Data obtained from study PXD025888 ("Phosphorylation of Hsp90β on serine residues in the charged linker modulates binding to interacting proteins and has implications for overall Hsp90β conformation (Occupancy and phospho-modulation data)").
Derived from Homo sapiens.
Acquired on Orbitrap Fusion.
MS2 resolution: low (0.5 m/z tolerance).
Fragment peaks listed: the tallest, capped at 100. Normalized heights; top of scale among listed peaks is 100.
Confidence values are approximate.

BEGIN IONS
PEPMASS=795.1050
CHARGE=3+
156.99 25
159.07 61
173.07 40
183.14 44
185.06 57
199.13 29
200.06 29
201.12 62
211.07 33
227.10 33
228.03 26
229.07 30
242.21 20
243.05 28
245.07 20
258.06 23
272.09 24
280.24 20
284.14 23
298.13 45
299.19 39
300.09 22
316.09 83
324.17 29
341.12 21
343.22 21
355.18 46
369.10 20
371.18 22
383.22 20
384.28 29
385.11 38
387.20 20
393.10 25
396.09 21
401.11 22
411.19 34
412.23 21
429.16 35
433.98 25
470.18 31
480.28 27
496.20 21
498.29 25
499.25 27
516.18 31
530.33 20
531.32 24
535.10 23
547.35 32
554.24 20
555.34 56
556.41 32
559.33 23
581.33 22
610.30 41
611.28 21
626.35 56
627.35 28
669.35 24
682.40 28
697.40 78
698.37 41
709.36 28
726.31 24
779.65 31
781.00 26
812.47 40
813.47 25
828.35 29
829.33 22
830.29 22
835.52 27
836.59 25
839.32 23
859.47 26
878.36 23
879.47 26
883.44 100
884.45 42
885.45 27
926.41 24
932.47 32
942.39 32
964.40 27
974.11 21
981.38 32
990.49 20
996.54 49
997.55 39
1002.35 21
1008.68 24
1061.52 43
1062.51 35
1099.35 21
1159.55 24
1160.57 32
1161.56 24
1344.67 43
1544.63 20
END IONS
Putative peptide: SDLLSPLLSLGQYLWAASLAEK(+8.01)
Reliability: almost certain
Theoretical neutral mass: 2382.2926 Da
Precursor error: +0.2 ppm
Matched intensity: 34%
Backbone bonds with an ion: 15 of 21
Protein: Nuclear pore complex protein Nup133 (NUP133, Q8WUM0)
Residues: 844-865
Organism: Homo sapiens
Measured neutral mass: 2382.293 Da
Residues the ladder does not order: S1-L3, P6-L7, G11-Q12, S18-L19, E21-K22
Fragment ions: 284.14 = y2, 355.18 = y3, 555.34 = y5, 626.35 = y6, 697.40 = y7, 883.44 = y8, 996.54 = y9, 1159.55 = y10, 1344.67 = y12, 316.09 = b3, 429.16 = b4, 516.18 = b5, 726.31 = b7, 839.32 = b8, 926.41 = b9, 879.47 = b16^2, 185.06 = b2-H2O, 298.13 = b3-H2O, 411.19 = b4-H2O, 159.07 = imm(W), 627.35 = y6 13C, 698.37 = y7 13C, 884.45 = y8 13C, 997.55 = y9 13C